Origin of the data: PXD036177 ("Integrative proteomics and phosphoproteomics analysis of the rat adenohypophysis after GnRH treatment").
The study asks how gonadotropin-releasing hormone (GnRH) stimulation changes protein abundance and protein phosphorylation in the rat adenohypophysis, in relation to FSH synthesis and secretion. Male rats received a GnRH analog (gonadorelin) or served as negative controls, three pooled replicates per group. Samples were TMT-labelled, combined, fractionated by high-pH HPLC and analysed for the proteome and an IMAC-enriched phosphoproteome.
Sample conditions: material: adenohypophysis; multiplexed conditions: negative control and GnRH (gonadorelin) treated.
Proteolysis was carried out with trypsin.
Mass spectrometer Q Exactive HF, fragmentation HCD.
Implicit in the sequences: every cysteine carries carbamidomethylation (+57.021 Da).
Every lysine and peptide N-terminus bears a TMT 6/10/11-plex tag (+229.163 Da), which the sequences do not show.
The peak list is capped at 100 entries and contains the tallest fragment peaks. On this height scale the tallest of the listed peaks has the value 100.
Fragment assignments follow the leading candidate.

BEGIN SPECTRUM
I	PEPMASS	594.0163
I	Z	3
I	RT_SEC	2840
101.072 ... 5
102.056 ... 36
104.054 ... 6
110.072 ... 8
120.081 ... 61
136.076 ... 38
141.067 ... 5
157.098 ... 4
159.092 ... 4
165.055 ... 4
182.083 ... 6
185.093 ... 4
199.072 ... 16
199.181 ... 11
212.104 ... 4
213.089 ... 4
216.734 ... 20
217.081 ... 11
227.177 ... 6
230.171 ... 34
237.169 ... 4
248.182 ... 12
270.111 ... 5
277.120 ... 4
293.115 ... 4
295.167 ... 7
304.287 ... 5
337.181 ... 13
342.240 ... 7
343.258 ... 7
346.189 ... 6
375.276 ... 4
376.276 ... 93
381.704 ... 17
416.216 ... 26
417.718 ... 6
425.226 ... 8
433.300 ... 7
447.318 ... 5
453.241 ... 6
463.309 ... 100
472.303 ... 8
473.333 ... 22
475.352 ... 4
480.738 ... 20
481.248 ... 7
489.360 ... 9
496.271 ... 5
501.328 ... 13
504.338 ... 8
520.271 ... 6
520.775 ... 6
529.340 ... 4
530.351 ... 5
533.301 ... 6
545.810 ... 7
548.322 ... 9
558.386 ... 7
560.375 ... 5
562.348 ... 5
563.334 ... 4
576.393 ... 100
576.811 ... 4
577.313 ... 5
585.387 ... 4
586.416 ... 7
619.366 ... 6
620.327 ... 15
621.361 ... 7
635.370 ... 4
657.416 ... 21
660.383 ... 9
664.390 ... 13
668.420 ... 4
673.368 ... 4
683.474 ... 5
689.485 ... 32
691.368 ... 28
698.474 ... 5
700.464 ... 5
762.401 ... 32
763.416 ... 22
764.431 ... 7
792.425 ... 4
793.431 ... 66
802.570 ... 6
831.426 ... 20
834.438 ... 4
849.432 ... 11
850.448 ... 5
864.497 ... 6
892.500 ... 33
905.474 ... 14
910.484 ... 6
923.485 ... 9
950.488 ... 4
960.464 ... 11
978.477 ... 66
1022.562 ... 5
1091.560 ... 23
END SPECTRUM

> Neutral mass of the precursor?
1779.027 Da [(m/z − 1.00728) × 3].

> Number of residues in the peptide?
A total of 13 residues.

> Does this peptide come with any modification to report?
Negative.

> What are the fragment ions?
376.276 is y1 +K, 463.309 is y2 +S, 576.393 is y3 +L, 689.485 is y4 +I, 802.570 is y5 +L, 533.301 is b3 +MTA, 620.327 is b4 +S, 691.368 is b5 +A, 762.401 is b6 +A, 849.432 is b7 +S, 978.477 is b8 +E, 1091.560 is b9 +L, 558.386 is y3-H2O, 831.426 is b7-H2O, 960.464 is b8-H2O, 950.488 is a8, 102.056 is imm. E, 104.054 is imm. M, 230.171 is whole tag

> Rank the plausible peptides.
- MTASAASELILSK | 0.99
Likely co-fragmented peptide: ATVYEVIY, charge 2, m/z 593.83; its peaks: 182.083 is y1, 295.167 is y2, 501.328 is b3, 664.390 is b4, 793.431 is b5, 892.500 is b6